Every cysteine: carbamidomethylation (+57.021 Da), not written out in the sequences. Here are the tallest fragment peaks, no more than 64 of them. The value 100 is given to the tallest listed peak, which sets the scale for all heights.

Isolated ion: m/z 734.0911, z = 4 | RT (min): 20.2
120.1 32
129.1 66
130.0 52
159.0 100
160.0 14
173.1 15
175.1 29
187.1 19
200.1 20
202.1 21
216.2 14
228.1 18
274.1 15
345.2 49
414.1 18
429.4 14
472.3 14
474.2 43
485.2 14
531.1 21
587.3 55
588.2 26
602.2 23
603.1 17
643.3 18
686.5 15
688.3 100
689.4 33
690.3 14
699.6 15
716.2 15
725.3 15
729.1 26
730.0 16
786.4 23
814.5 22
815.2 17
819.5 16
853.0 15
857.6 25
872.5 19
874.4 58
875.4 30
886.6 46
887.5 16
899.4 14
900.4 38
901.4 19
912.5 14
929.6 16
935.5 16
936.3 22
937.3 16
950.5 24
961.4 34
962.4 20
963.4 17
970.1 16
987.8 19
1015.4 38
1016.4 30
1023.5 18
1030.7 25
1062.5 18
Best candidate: AKESDAPN[Deamidated]SDPKDSGENGATSWTLEGLR (tentative, 55%) / AKESDAPNSDPKDSGEN[Deamidated]GATSWTLEGLR (doubtful, 35%)
Annotated peaks (top candidate):
m/z 159.0: imm W
m/z 688.3: y6
m/z 874.4: y7
m/z 587.3: y5
m/z 345.2: y3
m/z 474.2: y4
m/z 961.4: y8
m/z 689.4: y6 iso1
m/z 875.4: y7 iso1
m/z 175.1: y1
m/z 588.2: y5 iso1
m/z 1030.7: b21++
m/z 602.2: b6
m/z 936.3: b19++
m/z 531.1: b5
m/z 200.1: b2
m/z 962.4: y8 iso1
m/z 872.5: b17++
m/z 1062.5: y9
m/z 173.1: y3++

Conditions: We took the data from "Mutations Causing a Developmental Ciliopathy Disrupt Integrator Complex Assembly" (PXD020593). Species in the dataset: Drosophila melanogaster and Homo sapiens. Sample details: strain: S2. The peptides result from digestion with trypsin. Instrument | Orbitrap Fusion. Low-resolution MS/MS; allow 0.5 m/z on fragment masses.